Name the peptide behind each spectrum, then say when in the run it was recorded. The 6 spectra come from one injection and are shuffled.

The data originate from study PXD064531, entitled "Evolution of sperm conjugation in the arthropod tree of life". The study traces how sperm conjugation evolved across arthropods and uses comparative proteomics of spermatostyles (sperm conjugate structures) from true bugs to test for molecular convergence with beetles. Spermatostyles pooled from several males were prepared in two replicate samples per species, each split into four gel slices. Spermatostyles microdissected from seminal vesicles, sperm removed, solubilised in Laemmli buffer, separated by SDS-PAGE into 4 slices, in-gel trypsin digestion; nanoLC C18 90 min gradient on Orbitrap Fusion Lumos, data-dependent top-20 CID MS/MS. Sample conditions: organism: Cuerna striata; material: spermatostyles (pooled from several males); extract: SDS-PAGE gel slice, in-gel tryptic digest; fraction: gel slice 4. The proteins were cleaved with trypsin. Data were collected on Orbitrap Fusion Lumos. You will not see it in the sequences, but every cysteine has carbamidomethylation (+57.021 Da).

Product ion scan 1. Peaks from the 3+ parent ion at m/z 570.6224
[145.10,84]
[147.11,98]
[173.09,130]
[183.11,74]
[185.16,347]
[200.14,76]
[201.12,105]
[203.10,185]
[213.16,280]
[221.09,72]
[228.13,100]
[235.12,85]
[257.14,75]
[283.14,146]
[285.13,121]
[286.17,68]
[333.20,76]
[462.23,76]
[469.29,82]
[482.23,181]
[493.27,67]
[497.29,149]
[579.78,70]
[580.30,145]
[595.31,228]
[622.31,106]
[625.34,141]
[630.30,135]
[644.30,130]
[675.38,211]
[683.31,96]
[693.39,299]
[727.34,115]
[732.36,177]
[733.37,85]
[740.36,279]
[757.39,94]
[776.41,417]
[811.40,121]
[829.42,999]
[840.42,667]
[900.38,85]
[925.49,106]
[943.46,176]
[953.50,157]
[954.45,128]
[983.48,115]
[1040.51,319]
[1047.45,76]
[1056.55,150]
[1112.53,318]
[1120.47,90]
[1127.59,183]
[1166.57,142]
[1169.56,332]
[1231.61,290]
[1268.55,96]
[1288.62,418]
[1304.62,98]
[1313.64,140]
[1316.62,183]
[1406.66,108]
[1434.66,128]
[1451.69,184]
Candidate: VLFHQDKDEFYGVL, probability 99%
Ions assigned: 185.16 [a2], 213.16 [b2], 469.29 [a4], 497.29 [b4], 625.34 [b5], 630.30 [b10++], 740.36 [b6], 983.48 [b8], 1112.53 [b9]
Elution time: 89.4 minutes

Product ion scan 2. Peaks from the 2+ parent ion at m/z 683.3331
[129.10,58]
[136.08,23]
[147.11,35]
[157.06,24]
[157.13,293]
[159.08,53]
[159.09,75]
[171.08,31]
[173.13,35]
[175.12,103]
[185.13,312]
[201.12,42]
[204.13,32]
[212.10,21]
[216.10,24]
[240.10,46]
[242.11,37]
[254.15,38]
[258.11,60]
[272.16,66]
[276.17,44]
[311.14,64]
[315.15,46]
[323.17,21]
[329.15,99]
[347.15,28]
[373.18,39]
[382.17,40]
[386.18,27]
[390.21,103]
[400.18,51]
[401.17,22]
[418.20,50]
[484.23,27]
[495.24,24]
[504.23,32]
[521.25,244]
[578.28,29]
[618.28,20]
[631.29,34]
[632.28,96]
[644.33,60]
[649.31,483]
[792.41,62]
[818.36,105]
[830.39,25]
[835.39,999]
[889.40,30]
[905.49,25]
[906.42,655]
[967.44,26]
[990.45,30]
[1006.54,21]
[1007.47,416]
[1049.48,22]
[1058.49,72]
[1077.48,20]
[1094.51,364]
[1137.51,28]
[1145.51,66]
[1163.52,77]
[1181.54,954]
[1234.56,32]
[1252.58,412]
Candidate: IASSTAWQMNTR, probability 99%
Ions assigned: 157.13 [a2], 159.08 [internal AS], 159.09 [imm(W)], 175.12 [y1], 185.13 [b2], 216.10 [internal NT], 254.15 [b3-H2O], 272.16 [b3], 276.17 [y2], 315.15 [internal WQ], 347.15 [internal ASST], 373.18 [y3-NH3], 386.18 [internal AWQ], 390.21 [y3], 418.20 [y6++], 504.23 [y4-NH3], 521.25 [y4], 618.28 [y11-NH3++], 631.29 [y5-H2O], 632.28 [y5-NH3], 649.31 [y5], 818.36 [y6-NH3], 835.39 [y6], 889.40 [y7-NH3], 906.42 [y7], 990.45 [y8-NH3], 1007.47 [y8], 1077.48 [y9-NH3], 1094.51 [y9], 1163.52 [y10-H2O], 1181.54 [y10], 1234.56 [y11-H2O], 1252.58 [y11]
Elution time: 55.9 minutes

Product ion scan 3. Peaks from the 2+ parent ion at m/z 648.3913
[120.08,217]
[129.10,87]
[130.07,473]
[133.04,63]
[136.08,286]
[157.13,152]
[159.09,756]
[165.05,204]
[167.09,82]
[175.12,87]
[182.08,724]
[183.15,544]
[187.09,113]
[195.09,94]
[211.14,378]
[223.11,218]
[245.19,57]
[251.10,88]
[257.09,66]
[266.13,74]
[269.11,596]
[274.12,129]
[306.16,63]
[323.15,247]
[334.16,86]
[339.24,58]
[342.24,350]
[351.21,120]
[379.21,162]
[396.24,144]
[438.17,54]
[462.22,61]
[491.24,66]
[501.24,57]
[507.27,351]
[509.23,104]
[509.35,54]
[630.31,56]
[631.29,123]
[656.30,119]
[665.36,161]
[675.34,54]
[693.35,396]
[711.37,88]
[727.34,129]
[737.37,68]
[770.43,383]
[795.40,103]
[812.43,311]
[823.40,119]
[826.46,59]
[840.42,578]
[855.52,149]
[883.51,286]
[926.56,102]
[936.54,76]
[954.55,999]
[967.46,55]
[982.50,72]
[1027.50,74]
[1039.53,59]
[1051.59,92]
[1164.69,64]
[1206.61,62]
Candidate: KPIGLTCIAPIL, probability 99%
Ions assigned: 133.04 [imm(C(cam))], 245.19 [y2], 339.24 [b3], 342.24 [y3], 509.35 [b5], 770.43 [b7], 855.52 [a8], 883.51 [b8], 926.56 [a9], 936.54 [b9-H2O], 954.55 [b9], 1164.69 [b11]
Elution time: 95.8 minutes

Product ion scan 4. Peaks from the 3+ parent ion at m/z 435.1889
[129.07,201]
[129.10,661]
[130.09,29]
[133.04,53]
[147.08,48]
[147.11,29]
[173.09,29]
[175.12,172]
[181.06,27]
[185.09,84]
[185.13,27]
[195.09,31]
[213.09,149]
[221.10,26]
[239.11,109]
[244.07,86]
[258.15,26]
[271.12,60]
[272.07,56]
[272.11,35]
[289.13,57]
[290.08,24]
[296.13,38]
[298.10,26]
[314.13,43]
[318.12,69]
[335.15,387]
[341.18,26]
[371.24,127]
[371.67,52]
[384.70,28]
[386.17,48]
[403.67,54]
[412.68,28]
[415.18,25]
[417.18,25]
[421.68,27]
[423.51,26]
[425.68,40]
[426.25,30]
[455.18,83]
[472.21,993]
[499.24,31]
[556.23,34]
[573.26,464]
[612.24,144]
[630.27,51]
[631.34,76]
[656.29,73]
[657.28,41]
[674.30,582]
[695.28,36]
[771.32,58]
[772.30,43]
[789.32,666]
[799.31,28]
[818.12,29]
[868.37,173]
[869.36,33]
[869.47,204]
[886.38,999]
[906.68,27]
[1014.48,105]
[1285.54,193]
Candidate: ECKPDTTHCR, probability 99%
Ions assigned: 133.04 [imm(C(cam))], 175.12 [y1], 185.09 [internal PD-CO], 213.09 [internal PD], 221.10 [internal TH-H2O], 239.11 [internal TH], 272.07 [b2-H2O], 289.13 [internal CK], 290.08 [b2], 296.13 [internal PDT-H2O], 298.10 [internal HC], 314.13 [internal PDT], 318.12 [y2-NH3], 335.15 [y2], 341.18 [internal KPD], 386.17 [y6-H2O++], 455.18 [y3-NH3], 472.21 [y3], 556.23 [y4-NH3], 573.26 [y4], 612.24 [b5-H2O], 656.29 [y5-H2O], 674.30 [y5], 771.32 [y6-H2O], 772.30 [y6-NH3], 789.32 [y6], 868.37 [y7-H2O], 869.36 [y7-NH3], 886.38 [y7], 1014.48 [y8]
Elution time: 17.8 minutes

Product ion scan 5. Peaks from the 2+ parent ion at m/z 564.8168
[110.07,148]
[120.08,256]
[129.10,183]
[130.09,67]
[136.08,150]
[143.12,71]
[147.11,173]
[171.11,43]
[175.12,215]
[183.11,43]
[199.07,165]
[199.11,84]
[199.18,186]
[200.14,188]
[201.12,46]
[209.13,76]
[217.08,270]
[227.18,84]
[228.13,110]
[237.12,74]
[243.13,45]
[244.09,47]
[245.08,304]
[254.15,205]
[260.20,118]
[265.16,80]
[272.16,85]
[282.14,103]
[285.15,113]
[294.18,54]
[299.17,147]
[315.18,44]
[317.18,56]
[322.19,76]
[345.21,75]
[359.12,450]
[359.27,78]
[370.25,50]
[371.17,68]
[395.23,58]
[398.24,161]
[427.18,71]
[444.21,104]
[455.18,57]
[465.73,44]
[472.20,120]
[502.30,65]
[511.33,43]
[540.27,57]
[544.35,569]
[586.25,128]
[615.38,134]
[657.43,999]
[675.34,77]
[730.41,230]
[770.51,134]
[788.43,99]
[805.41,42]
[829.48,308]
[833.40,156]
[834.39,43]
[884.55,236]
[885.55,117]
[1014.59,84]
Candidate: N(deam)ENIIGQVLK, probability 90% / NEN(deam)IIGQVLK, probability 5%
Ions assigned (first sequence): 129.10 [y1-H2O], 130.09 [y1-NH3], 147.11 [y1], 217.08 [a2], 245.08 [b2], 260.20 [y2], 285.15 [internal GQV], 299.17 [internal IGQ], 359.12 [b3], 359.27 [y3], 398.24 [internal NIIG], 444.21 [a4], 455.18 [b4-NH3], 472.20 [b4], 544.35 [y5], 657.43 [y6], 770.51 [y7], 884.55 [y8]
Elution time: 89.2 minutes

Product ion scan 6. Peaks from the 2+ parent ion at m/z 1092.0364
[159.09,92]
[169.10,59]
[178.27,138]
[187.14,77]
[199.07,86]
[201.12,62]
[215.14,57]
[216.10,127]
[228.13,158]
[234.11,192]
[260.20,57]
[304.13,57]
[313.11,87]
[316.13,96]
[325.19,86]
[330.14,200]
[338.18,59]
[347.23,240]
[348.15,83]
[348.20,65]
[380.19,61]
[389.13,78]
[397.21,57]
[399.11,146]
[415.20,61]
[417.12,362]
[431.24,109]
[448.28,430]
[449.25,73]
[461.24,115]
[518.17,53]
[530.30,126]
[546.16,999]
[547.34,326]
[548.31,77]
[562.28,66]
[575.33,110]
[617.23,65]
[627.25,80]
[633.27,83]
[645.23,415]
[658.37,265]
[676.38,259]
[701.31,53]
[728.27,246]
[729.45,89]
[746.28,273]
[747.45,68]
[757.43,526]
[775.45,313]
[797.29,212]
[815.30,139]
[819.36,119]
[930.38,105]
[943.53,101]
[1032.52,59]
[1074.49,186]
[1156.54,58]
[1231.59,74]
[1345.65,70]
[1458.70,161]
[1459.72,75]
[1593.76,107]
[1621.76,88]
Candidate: INPLHTVPAIDDDGYTLGGSQ, probability 99%
Ions assigned: 216.10 [y2-H2O], 228.13 [b2], 234.11 [y2], 325.19 [b3], 330.14 [y4-H2O], 338.18 [internal HTV], 348.15 [y4], 348.20 [internal PLH], 397.21 [internal PAID], 449.25 [internal PLHT], 461.24 [y5], 548.31 [internal PLHTV], 562.28 [y6], 575.33 [b5], 658.37 [b6-H2O], 676.38 [b6], 747.45 [a7], 757.43 [b7-H2O], 775.45 [b7], 943.53 [b9], 1458.70 [b14], 1621.76 [b15]
Elution time: 88.1 minutes